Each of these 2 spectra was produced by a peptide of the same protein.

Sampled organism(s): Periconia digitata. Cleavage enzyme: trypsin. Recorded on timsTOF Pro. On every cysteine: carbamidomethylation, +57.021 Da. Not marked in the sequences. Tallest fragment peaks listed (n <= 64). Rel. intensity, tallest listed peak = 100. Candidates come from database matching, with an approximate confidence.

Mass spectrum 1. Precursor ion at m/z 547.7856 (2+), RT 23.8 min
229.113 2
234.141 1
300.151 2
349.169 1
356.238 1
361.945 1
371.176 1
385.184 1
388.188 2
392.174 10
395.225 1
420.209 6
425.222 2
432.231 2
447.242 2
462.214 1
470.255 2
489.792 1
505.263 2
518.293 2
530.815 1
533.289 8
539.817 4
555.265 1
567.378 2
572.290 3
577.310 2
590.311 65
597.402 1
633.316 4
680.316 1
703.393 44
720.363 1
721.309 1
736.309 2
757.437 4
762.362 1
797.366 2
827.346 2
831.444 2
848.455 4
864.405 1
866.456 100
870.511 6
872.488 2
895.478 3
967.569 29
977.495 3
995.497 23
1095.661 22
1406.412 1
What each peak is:
234.141	y2+ +SK
349.169	y3+ +D
420.209	y4+ +A
533.289	y5+ +L
590.311	y6+ +G
703.393	y7+ +L
866.456	y8+ +Y
995.497	y9+ +E
505.263	b4+
425.222	y8-NH3++
977.495	y9-H2O+
300.151	int LAD
Proposed sequence: VEYLGLADSK
Probability correct: 99%

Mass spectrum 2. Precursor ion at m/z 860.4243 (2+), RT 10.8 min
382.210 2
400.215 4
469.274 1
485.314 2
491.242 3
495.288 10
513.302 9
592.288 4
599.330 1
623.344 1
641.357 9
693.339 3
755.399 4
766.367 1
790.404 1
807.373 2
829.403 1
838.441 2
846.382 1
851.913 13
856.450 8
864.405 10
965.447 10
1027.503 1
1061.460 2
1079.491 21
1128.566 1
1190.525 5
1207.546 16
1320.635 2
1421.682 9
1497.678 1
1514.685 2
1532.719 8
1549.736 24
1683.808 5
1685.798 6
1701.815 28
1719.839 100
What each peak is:
491.242	y4+
592.288	y5+ +T
693.339	y6+ +T
807.373	y7+ +N
864.405	y8+ +G
965.447	y9+ +T
1079.491	y10+ +N
1207.546	y11+ +Q
1320.635	y12+ +L
1421.682	y13+ +T
1549.736	y14+ +Q
400.215	b4+
513.302	b5+ +L
641.357	b6+ +Q
755.399	b7+ +N
856.450	b8+ +T
1027.503	b10+ +GN
1128.566	b11+ +T
846.382	y8-H2O+
1061.460	y10-H2O+
1190.525	y11-NH3+
1532.719	y14-NH3+
766.367	y14-H2O++
382.210	b4-H2O+
495.288	b5-H2O+
623.344	b6-H2O+
838.441	b8-H2O+
851.913	precursor-NH3++
1719.839	precursor+
Proposed sequence: AVQTLQNTGNTTDQTK
Probability correct: 99%

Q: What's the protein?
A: Protein transport protein SEC31 (PDIGIT_LOCUS12318, A0A9W4XVD1).

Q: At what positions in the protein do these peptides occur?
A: AVQTLQNTGNTTDQTK (327-342), VEYLGLADSK (464-473).

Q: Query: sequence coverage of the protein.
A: 26 out of 1232 residues (2%).